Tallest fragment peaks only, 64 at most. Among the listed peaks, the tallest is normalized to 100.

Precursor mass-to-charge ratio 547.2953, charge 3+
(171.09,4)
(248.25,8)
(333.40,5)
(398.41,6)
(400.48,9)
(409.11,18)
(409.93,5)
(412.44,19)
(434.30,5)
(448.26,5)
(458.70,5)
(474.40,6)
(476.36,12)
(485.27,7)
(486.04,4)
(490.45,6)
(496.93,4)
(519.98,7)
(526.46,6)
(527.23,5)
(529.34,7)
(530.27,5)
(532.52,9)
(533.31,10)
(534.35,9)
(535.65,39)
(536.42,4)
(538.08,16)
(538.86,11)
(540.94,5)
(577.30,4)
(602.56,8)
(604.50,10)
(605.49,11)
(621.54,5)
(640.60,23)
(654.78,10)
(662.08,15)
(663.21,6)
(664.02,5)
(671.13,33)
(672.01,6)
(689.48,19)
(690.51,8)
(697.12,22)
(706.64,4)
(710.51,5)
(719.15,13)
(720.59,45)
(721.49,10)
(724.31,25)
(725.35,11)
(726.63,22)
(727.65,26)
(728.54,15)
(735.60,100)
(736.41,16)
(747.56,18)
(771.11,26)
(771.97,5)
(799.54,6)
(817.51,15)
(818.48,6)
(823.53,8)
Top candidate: VAYQDFVQSQLLTK
Match confidence: confident, 99%
Mods: none; Elemental formula: C75H118N18O23; Theoretical neutral mass: 1638.8617 Da; Error: +1.4 ppm; Bond coverage: 11 of 13; Measured neutral mass: 1638.864 Da; Residues whose order the peaks leave open: Y3-D5
Identified fragments:
m/z 171.09: b2
m/z 248.25: y2
m/z 412.44: b7^2
m/z 474.40: y4
m/z 476.36: b8^2
m/z 532.52: y9^2
m/z 577.30: b5
m/z 602.56: y5
m/z 640.60: b11^2
m/z 689.48: y6
m/z 690.51: y6 13C
m/z 697.12: b12^2
m/z 724.31: b6
m/z 725.35: b6 13C
m/z 735.60: y12^2
m/z 747.56: b13^2
m/z 771.11: y13^2
m/z 817.51: y7
m/z 818.48: y7 13C
m/z 823.53: b7

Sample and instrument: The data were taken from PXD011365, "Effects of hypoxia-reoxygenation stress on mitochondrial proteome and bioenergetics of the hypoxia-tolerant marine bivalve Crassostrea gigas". This sample is of Magallana gigas origin. Experimental condition: material: gill mitochondria; extract: phosphoprotein-enriched mitochondrial proteins. The digest was prepared with trypsin. Fragments were measured at unit resolution, so match them within 0.5 m/z.